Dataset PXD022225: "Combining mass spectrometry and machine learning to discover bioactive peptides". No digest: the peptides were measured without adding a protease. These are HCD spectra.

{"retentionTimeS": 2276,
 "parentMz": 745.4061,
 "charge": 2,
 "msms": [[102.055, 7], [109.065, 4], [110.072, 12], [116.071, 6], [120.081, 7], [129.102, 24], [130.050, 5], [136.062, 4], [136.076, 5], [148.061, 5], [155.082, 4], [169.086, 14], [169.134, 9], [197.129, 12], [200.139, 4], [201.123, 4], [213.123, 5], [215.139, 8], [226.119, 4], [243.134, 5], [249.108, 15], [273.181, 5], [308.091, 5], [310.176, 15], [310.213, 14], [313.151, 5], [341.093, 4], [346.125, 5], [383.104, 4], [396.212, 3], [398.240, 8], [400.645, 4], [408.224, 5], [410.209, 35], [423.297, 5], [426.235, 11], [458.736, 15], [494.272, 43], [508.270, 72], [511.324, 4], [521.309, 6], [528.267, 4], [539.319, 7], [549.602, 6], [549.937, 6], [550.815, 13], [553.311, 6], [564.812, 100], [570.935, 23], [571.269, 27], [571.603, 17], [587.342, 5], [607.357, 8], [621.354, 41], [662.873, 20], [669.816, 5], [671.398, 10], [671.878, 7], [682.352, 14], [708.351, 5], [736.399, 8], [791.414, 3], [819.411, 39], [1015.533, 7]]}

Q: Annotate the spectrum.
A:
ion	m/z
y(1)	148.061
y(2)	249.108
y(6)	671.398
b(5)	553.311
b(6)	682.352
b(7)	819.411
b(7)^2	410.209
b(8)^2	458.736
b(9)	1015.533
b(9)^2	508.270
b(10)^2	564.812
b(11)^2	621.354
b(12)^2	671.878
y(1)-H2O	130.050
b(12)-H2O^2	662.873
a(7)	791.414
precursor-H2O^2	736.399
internal PV-CO	169.134
internal PV	197.129
internal LT	215.139
internal PVL	310.213
internal PVLL	423.297
imm E	102.055
imm H	110.072

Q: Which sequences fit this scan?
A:
1. RVAPEEHPVLLTE (confident)

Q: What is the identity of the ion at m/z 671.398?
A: The identity of the m/z 671.398 peak is y(6): the last 6 residues (PVLLTE), charge 1+.

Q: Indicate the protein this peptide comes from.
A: Actin, cytoplasmic 2 (Actg1, P63260), residues 95 to 107; number of other genes with the same peptide: 1.